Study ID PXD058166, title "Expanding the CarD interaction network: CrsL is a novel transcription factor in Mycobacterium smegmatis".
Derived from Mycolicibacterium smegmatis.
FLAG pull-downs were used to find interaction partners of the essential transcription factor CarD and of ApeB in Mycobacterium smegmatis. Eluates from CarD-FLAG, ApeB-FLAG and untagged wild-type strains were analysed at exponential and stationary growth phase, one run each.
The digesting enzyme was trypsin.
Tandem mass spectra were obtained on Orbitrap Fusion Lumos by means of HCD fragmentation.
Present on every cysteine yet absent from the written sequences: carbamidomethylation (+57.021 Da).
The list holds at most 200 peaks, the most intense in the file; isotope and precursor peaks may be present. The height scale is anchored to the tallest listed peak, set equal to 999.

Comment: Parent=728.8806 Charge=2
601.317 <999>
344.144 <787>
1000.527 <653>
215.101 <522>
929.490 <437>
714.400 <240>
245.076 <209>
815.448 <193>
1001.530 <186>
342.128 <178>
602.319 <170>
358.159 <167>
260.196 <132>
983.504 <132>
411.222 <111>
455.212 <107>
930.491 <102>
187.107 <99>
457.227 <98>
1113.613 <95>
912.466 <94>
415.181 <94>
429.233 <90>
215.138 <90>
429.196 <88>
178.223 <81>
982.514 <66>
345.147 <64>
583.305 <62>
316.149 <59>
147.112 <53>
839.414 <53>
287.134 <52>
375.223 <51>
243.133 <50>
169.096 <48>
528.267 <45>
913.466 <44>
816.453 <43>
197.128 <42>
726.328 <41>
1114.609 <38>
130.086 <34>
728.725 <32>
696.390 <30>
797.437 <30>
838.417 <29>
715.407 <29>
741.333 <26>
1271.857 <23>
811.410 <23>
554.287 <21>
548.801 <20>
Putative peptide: VDEIANTLPEDIK (99%)
Modified residues: none; Precursor mass error: +0.7 ppm; Intensity explained: 93%; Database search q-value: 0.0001; Protein's organism: Mycolicibacterium smegmatis; Order taken from the database: V1-D2, P9-E10
Ion assignments:
- y1, 147.112
- y2, 260.196
- y3, 375.223
- y5, 601.317
- y6, 714.400
- y7, 815.448
- y8, 929.490
- y9, 1000.527
- y10, 1113.613
- b2, 215.101
- b3, 344.144
- b4, 457.227
- b5, 528.267
- y1-17, 130.086
- y5-18, 583.305
- y6-18, 696.390
- y7-18, 797.437
- y8-17, 912.466
- y9-18, 982.514
- y9-17, 983.504
- y10-17^2, 548.801
- b7-17, 726.328
- b8-17, 839.414
- a2, 187.107
- a3, 316.149
- a4, 429.233
- int(TL-18), 197.128
- int(TL), 215.138
- int(EI), 243.133
- int(DE), 245.076
- int(ANT), 287.134
- int(PED), 342.128
- int(DEI), 358.159
- int(DEIA), 429.196
- int(LPED), 455.212
- b3+i, 345.147
- y5+i, 602.319
- y6+i, 715.407
- y7+i, 816.453
- y8-17+i, 913.466
- y8+i, 930.491
- y9+i, 1001.530
- y10+i, 1114.609